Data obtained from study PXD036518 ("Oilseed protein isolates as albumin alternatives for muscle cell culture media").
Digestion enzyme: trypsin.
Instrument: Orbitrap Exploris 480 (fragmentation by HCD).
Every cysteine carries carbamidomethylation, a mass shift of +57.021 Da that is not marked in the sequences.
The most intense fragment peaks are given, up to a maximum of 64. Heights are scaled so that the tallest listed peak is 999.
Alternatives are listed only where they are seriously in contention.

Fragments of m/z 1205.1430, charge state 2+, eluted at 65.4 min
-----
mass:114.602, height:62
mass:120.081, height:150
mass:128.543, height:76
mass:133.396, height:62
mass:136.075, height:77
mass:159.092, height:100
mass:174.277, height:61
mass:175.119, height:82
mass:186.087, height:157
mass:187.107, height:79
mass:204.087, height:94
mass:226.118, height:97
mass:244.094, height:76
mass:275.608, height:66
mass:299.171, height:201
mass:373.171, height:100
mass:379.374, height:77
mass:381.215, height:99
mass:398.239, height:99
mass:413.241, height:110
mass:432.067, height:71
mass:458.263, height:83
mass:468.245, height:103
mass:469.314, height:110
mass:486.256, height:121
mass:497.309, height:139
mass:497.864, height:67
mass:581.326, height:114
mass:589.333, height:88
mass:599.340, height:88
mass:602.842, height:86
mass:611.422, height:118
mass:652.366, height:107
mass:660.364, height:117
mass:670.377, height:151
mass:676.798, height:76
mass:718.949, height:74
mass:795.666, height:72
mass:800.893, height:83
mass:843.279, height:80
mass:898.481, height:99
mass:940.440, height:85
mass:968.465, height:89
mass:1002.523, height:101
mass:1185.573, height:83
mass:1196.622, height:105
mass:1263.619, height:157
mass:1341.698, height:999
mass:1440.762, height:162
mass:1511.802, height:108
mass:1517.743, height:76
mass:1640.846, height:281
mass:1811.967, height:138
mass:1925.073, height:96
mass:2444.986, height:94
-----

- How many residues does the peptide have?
  23 residues long.

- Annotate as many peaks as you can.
  589.333,y5
660.364,y6 +A
1002.523,y9 +NID
1341.698,y12 +PLE
1440.762,y13 +V
1511.802,y14 +A
1640.846,y15 +E
187.107,b2 +SV
373.171,b4 +AD
486.256,b5 +I
599.340,b6 +I
670.377,b7 +A
898.481,b9 +VE
468.245,b5-H2O
581.326,b6-H2O
652.366,b7-H2O
458.263,a5
1196.622,precursor-NH3²⁺
244.094,EN internal
413.241,ADII internal

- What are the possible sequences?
  SVADIIAVEAVPLENIDASQVQK [0.99]

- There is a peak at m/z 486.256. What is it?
  The m/z 486.256 peak is b5, meaning the first 5 residues (SVADI), charge 1+.

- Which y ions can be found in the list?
  y5, y6, y9, y12, y13, y14 and y15.